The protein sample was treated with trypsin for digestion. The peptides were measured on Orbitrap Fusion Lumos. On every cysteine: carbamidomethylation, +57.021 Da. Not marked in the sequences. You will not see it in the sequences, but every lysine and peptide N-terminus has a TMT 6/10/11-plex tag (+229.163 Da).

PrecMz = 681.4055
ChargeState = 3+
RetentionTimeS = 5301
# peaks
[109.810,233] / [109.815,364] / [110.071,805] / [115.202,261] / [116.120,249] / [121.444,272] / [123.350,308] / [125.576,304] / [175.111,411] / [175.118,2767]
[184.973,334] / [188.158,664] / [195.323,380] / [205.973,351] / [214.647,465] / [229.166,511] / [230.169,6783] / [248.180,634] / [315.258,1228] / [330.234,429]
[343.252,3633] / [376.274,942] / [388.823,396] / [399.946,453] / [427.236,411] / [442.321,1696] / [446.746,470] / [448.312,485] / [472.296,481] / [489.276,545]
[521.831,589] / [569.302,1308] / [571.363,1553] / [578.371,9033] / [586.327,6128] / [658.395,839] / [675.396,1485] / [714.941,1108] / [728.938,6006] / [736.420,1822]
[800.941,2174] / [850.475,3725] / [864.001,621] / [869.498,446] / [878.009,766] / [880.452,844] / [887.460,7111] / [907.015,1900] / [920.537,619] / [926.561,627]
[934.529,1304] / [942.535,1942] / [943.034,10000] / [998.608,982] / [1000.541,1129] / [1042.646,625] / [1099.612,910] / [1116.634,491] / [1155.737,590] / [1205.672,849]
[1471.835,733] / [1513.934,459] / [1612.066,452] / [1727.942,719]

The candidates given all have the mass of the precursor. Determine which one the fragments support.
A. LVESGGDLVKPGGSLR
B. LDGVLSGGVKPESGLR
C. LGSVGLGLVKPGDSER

Answer: A

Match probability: 99%
Interpreted peaks: 175.12 [y1+], 230.17 [whole tag], 315.26 [a1+], 343.25 [b1+], 442.32 [b2+], 472.30 [y7++], 489.28 [y5+], 521.83 [y8++], 569.30 [y6-NH3+], 571.36 [b3+], 578.37 [y9++], 586.33 [y6+], 658.40 [b4+], 675.40 [prec-H2O+++], 728.94 [b10++], 736.42 [y13++], 800.94 [y14++], 850.48 [y15++], 869.50 [b14-NH3++], 878.01 [b14++], 887.46 [b7+], 926.56 [y7-NH3+], 1000.54 [b8+], 1042.65 [y8+], 1099.61 [b9+], 1155.74 [y9+], 1471.84 [y13+]